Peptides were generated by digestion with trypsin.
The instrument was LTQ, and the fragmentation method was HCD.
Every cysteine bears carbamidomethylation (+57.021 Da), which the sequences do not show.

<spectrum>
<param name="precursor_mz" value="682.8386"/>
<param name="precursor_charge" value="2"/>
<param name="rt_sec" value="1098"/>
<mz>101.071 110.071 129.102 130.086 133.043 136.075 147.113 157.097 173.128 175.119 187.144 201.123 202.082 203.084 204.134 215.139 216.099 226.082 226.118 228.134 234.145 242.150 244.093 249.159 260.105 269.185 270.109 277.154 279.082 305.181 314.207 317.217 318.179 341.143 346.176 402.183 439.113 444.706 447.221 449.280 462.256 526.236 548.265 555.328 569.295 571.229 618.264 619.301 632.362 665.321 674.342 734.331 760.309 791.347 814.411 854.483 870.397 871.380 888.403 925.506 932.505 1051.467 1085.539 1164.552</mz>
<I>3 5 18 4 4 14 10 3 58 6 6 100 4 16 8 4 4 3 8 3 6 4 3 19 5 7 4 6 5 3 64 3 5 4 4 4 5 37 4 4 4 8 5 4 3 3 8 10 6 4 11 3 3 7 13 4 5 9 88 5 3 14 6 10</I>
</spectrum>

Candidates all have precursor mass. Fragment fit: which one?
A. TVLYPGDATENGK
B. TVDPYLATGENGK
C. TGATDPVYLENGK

Candidate A, TVLYPGDATENGK.

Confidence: 0.99
Peaks accounted for:
201.123,b2
888.403,y9
314.207,b3
173.128,a2
444.706,y9^2
249.159,LY-CO internal
129.102,y1-H2O
1051.467,y10
136.075,immonium Y
619.301,y6
147.113,y1
1164.552,y11
871.380,y9-NH3
526.236,y10^2
204.134,y2
791.347,y8
277.154,LY internal
548.265,y5
870.397,y9-H2O
318.179,y3
130.086,y1-NH3
216.099,EN-CO internal
270.109,PGD internal
447.221,y4
341.143,PGDA internal
244.093,EN internal
226.082,EN-H2O internal
734.331,y7